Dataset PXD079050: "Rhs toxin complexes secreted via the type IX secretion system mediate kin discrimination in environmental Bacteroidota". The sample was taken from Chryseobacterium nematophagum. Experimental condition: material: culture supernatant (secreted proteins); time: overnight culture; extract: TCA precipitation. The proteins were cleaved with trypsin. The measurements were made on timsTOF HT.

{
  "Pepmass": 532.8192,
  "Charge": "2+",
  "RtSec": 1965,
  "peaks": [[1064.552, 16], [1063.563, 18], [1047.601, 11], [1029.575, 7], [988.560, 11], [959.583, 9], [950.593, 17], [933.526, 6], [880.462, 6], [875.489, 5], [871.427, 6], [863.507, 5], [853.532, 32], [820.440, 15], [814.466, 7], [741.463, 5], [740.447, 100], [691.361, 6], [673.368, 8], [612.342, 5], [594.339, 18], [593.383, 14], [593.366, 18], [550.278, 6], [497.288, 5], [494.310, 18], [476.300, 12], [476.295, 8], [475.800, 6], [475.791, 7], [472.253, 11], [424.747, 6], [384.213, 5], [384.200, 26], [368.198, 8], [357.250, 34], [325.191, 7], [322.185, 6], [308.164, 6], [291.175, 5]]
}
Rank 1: NPIFVHPLK (0.99)
Molecular formula: C52H81N13O11
Monoisotopic mass: 1063.6179 Da
Precursor error: +5.6 ppm
Bonds covered: 6 of 8
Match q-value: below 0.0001
Species: Chryseobacterium nematophagum
Precursor neutral mass: 1063.624 Da
Order taken from the database: P7-K9
What each peak is: y3 at 357.250; y4 at 494.310; y5 at 593.383; y6 at 740.447; y7 at 853.532; y8 at 950.593; y8(2+) at 475.791; b3 at 325.191; b4 at 472.253; y4-H2O at 476.300; b3-NH3 at 308.164; b6-NH3 at 691.361; int(IFVH) at 497.288; int(PIFVH) at 594.339; y8(2+) iso1 at 476.295